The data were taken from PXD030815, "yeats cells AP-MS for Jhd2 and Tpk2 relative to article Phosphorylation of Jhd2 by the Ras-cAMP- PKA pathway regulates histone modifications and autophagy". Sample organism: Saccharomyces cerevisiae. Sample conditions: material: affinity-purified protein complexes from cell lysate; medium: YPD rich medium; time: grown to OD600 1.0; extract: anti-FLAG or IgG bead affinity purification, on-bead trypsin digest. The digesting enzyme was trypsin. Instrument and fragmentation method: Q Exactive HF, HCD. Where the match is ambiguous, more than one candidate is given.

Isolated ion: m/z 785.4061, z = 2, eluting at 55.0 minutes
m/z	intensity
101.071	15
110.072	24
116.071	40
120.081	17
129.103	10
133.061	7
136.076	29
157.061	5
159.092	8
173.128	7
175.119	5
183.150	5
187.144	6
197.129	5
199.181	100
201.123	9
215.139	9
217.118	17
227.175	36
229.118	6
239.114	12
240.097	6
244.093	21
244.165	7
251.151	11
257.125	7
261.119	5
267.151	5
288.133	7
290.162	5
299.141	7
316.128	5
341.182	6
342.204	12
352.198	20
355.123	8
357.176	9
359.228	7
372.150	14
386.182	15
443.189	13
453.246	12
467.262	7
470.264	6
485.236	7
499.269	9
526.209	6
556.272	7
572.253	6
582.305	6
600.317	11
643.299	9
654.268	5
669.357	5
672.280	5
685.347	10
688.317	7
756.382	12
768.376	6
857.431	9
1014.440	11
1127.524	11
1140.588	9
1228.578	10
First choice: IIDQQAWFTHITP
Confidence: 99%
Formula: C74H108N18O20
Theoretical neutral mass: 1568.7987 Da
Precursor mass error: -0.7 ppm
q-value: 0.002
Specificity: one end was not made by the enzyme
Residues whose order the peaks leave open: Q5-A6, W7-T9, H10-I11
Fragment matches: Q immonium = 101.071, H immonium = 110.072, y1 = 116.071, F immonium = 120.081, W immonium = 159.092, a2 = 199.181, y2 = 217.118, b2 = 227.175, b3 = 342.204, int THI = 352.198, int IDQ = 357.176, int DQQ = 372.150, int QAW = 386.182, int DQQA = 443.189, int THIT = 453.246, y4 = 467.262, b4 = 470.264, int IDQQ = 485.236, int FTHI = 499.269, b6 = 669.357